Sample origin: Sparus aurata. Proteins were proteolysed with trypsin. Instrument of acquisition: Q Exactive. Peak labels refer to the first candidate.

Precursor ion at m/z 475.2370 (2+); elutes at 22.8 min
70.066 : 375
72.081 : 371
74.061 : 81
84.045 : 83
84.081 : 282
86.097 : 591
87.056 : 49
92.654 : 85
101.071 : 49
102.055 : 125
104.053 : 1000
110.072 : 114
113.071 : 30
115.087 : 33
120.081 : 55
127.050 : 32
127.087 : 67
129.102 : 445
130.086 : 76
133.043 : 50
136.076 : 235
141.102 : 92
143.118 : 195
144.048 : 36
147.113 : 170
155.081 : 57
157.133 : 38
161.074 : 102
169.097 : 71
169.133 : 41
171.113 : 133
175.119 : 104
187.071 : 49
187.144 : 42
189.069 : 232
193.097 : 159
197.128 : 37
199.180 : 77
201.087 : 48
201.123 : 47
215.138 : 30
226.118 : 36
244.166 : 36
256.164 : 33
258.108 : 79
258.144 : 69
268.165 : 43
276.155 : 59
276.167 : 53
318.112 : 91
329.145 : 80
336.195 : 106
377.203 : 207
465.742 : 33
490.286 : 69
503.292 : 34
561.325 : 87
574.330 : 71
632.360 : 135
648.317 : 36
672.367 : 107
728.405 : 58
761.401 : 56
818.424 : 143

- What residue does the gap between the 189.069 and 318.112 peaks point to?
  The gap is 129.043, which matches glutamate (E), residue mass 129.043.

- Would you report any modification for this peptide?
  None to report.

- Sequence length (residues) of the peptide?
  Its length is 9 residues.

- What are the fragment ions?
  147.113 -> y1, 276.155 -> y2, 377.203 -> y3, 490.286 -> y4, 561.325 -> y5, 632.360 -> y6, 761.401 -> y7, 818.424 -> y8, 189.069 -> b2, 318.112 -> b3, 129.102 -> y1-H2O, 130.086 -> y1-NH3, 258.144 -> y2-H2O, 161.074 -> a2, 187.071 -> int(GE), 187.144 -> int(IT-CO), 197.128 -> int(IT-H2O), 201.087 -> int(EA), 215.138 -> int(IT), 256.164 -> int(AAI), 258.108 -> int(GEA), 329.145 -> int(GEAA), 74.061 -> imm T, 84.045 -> imm E-H2O, 84.081 -> imm K-NH3, 86.097 -> imm L/I, 102.055 -> imm E, 104.053 -> imm M

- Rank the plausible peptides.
  1) MGEAAITEK (99%)